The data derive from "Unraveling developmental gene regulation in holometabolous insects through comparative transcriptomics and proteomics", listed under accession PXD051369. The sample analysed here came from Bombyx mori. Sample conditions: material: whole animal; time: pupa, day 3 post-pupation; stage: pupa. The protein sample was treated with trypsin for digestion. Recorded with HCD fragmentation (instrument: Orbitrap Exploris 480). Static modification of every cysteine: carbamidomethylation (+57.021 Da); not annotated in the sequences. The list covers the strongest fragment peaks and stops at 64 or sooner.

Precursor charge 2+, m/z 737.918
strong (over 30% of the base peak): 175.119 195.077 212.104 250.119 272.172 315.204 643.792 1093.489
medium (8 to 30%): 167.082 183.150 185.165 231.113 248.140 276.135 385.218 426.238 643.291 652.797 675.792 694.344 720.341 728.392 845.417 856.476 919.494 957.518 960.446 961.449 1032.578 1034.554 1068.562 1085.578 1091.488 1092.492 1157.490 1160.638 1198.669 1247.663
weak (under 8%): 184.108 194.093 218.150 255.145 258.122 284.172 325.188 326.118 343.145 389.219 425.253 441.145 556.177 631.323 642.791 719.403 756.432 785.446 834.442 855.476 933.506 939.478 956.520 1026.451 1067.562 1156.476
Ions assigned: 218.150 (y2 +AK), 315.204 (y3 +P), 719.403 (y6 +YIQ), 834.442 (y7 +D), 933.506 (y8 +V), 1034.554 (y9 +T), 1247.663 (y11 +NV), 756.432 (b7), 919.494 (b8 +Y), 1032.578 (b9 +I), 1160.638 (b10 +Q), 425.253 (y4-H2O), 426.238 (y4-NH3), 325.188 (b3-NH3)
Match: KVNVTVDYIQPAK (very high, 99%)
Mods: none
Molecular formula: C67H111N17O20
Share of listed intensity explained: 16%
Source protein: Staphylococcal nuclease domain-containing protein 1 (Tudor-SN, D9N4J4)
Position in protein: 398-410
Species: Bombyx mori
Precursor neutral mass: 1473.821 Da
Likely co-fragmented peptide: QFIQTAANTITHK (2+), giving 276.135 (b2), 284.172 (y2), 385.218 (y3), 389.219 (b3), 855.476 (y8), 956.520 (y9)